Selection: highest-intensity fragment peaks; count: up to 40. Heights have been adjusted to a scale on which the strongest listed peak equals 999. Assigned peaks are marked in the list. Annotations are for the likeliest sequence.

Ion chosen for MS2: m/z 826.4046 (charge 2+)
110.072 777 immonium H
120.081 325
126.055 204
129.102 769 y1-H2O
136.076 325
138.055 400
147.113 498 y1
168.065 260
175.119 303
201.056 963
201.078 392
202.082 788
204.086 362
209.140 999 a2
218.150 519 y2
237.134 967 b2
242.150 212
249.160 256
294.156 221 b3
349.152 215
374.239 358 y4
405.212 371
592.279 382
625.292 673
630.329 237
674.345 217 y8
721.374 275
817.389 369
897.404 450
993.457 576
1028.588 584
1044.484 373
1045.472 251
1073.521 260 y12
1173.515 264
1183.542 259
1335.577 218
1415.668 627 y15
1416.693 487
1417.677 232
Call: HVGD(cam)LGNVEAGGDGVAK, low; else HVGDLGNVE(cam)AGGDGVAK, very low
Same sequence; the site is what is uncertain.

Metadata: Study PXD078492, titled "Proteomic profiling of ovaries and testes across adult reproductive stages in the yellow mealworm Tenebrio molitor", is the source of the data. The sample material stems from Tenebrio molitor. Conditions of this sample: material: ovary; time: 1 days post-eclosion. Digest: trypsin. Spectra were recorded on Q Exactive HF using HCD fragmentation.